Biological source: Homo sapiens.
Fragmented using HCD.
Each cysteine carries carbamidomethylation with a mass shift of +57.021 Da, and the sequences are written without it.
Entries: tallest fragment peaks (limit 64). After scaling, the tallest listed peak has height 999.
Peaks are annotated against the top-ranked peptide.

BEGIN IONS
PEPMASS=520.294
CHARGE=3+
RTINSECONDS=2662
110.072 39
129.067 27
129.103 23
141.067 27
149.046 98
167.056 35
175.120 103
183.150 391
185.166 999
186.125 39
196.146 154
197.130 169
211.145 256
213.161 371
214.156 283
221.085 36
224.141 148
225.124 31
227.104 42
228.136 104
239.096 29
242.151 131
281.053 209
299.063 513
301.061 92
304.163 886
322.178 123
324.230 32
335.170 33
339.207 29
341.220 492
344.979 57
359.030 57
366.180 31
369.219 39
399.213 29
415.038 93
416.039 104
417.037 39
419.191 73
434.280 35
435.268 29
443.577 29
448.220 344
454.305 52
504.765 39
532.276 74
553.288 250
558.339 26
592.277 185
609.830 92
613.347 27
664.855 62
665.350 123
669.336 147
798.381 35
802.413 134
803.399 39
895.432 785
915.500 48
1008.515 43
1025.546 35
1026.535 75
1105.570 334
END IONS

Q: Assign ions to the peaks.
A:
y1+ +R	175.120
y2+ +E	304.163
y3+ +D	419.191
y4+ +I	532.276
y5+ +H	669.336
y5++	335.170
y6+ +E	798.381
y7+ +P	895.432
y7++	448.220
y8+ +L	1008.515
y8++	504.765
y9+ +P	1105.570
y9++	553.288
y10++ +L	609.830
b2+ +LV	213.161
b3+ +Q	341.220
b4+ +L	454.305
y11-H2O++	664.855
y11-NH3++	665.350
a2+	185.166
internal-LP-CO	183.150
internal-LP	211.145
internal-QL-CO	214.156
internal-PE	227.104
internal-VQ	228.136
internal-QL	242.151
internal-LPL	324.230
internal-QLP	339.207
internal-HID	366.180
internal-PEHID	592.277
immonium H	110.072

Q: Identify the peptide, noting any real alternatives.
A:
  LVQLPLPEHIDER [near certain]

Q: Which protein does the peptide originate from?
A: Bifunctional methylenetetrahydrofolate dehydrogenase/cyclohydrolase, mitochondrial (MTHFD2, P13995), residues 130 to 142.

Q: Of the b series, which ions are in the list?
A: b2, b3 and b4.

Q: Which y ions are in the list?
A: y1, y2, y3, y4, y5, y6, y7, y8, y9 and y10.

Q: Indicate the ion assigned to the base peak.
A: mz=185.166; ion=a2+; description=the first 2 residues (LV), charge 1+, minus CO